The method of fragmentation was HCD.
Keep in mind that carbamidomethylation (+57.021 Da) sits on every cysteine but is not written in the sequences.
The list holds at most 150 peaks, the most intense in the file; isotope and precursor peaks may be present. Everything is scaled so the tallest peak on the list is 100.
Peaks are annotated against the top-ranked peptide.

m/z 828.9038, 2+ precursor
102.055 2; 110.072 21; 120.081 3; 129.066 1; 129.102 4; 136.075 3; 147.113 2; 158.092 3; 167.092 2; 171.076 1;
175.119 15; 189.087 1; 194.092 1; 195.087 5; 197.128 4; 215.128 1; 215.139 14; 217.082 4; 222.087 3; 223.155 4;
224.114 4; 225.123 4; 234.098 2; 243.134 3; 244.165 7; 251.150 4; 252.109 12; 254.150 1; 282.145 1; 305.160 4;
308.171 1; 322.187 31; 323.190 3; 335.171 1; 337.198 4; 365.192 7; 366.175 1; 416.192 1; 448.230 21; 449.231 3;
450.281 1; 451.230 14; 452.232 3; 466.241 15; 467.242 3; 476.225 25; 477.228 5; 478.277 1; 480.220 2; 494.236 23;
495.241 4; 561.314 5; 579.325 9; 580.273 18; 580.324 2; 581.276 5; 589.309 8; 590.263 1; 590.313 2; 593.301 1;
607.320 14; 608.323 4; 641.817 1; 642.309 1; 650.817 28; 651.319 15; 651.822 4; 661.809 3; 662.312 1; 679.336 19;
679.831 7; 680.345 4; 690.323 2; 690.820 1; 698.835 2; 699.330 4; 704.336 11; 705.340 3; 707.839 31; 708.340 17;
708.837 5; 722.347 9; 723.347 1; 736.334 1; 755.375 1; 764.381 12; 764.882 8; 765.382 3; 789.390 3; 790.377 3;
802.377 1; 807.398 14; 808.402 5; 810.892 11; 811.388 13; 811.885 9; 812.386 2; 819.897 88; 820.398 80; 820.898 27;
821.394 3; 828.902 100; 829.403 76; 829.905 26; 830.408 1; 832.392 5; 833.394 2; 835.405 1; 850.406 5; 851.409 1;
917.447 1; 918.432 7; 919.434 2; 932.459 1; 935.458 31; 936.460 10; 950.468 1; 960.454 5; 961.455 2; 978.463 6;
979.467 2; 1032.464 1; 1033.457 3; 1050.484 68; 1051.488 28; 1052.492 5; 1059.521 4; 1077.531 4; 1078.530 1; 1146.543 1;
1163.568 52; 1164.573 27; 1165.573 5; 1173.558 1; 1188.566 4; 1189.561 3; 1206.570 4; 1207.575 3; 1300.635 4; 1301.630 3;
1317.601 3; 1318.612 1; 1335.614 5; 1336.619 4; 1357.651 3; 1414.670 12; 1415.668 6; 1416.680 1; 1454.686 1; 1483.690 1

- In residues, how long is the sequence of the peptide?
  Its length is 14 residues.

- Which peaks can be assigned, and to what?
  a1 at 102.055, immonium H at 110.072, immonium F at 120.081, y1-NH3 at 158.092, int GH-CO at 167.092, y1 at 175.119, int GH at 195.087, a2 at 215.139, int HL-CO at 223.155, b2-H2O at 225.123, b2 at 243.134, int HL at 251.150, int GGH at 252.109, b3-H2O at 282.145, y2-NH3 at 305.160, int GHL at 308.171, y2 at 322.187, y2+i at 323.190, int LGGH at 365.192, int HLD at 366.175, y3 at 451.230, y3+i at 452.232, a5 at 466.241, a5+i at 467.242, b5-H2O at 476.225, b5-H2O+i at 477.228, b5 at 494.236, b5+i at 495.241, a6 at 579.325, y4 at 580.273, a6+i at 580.324, y4+i at 581.276, b6-H2O at 589.309, b6-H2O+i at 590.313, b6 at 607.320, b6+i at 608.323, y10-H2O(2+) at 641.817, y10-NH3(2+) at 642.309, y10(2+) at 650.817, y10(2+)+i at 651.319, y10(2+)+2i at 651.822, y5 at 679.336, y5+i at 680.345, y12-H2O(2+) at 698.835, y12-NH3(2+) at 699.330, b7-H2O at 704.336, b7-H2O+i at 705.340, y12(2+) at 707.839, y12(2+)+i at 708.340, y12(2+)+2i at 708.837, b7 at 722.347, b7+i at 723.347, y13-H2O(2+) at 755.375, y13(2+) at 764.381, y13(2+)+i at 764.882, y13(2+)+2i at 765.382, y6-H2O at 789.390, y6-NH3 at 790.377, y6 at 807.398, y6+i at 808.402, precursor-H2O(2+) at 819.897, precursor-H2O(2+)+i at 820.398, precursor-H2O(2+)+2i at 820.898, precursor-H2O(2+)+3i at 821.394, precursor(2+) at 828.902, precursor(2+)+i at 829.403, precursor(2+)+2i at 829.905, precursor(2+)+3i at 830.408, b8-H2O at 832.392, b8-H2O+i at 833.394, b8 at 850.406, b8+i at 851.409, y7-H2O at 917.447, y7-NH3 at 918.432, y7-NH3+i at 919.434, y7 at 935.458, y7+i at 936.460, a9 at 950.468, b9-H2O at 960.454, b9-H2O+i at 961.455, b9 at 978.463, b9+i at 979.467, y8-NH3 at 1033.457, y8 at 1050.484, y8+i at 1051.488, y8+2i at 1052.492, b10-H2O at 1059.521, b10 at 1077.531, b10+i at 1078.530, y9-NH3 at 1146.543, y9 at 1163.568, y9+i at 1164.573, y9+2i at 1165.573, b11-H2O at 1188.566, b11-H2O+i at 1189.561, b11 at 1206.570, b11+i at 1207.575, y10 at 1300.635, y10+i at 1301.630, b12-H2O at 1317.601, b12-H2O+i at 1318.612, b12 at 1335.614, b12+i at 1336.619, y11 at 1357.651, y12 at 1414.670, y12+i at 1415.668, y12+2i at 1416.680

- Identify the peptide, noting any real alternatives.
  ELGGHLDQQVEEFR
Match confidence: confident, 99%

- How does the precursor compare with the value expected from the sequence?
  theoretical_mz=828.9025; error=+1.6 ppm.

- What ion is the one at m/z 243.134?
  At m/z 243.134 the ion is b2, which denotes the first 2 residues (EL), charge 1+.

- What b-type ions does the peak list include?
  b2, b5, b6, b7, b8, b9, b10, b11 and b12.